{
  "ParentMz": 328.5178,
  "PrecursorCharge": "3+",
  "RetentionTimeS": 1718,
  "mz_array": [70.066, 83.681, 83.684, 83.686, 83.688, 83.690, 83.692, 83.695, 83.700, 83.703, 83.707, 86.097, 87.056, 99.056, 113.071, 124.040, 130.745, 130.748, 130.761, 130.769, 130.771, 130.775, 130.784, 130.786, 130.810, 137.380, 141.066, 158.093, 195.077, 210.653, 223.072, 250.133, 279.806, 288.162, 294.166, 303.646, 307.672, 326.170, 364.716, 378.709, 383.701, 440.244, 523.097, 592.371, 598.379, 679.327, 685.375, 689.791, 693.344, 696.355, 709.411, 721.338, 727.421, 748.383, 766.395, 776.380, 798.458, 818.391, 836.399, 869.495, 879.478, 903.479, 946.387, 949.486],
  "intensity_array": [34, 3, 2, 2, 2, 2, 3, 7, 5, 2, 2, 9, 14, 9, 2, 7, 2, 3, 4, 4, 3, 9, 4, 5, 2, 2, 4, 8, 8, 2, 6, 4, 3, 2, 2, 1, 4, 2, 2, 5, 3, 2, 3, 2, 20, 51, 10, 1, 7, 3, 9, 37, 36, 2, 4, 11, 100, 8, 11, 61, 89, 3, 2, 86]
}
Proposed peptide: NAAERRGPL
Confidence in the match: leaning
Ion assignments:
70.066 imm. P
86.097 imm. L/I
87.056 a(1)
158.093 a(2)
598.379 y(5)
709.411 y(6)-H2O
727.421 y(6)
798.458 y(7)
869.495 y(8)

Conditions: Derived from Homo sapiens. Experimental condition: material: lung tumor tissue; clinical group: non-small cell lung carcinoma; extract: MHC class I immunoprecipitation (W6/32), eluted peptides. Digestion: none; peptides measured without protease treatment. The measurements were made on orbitrap.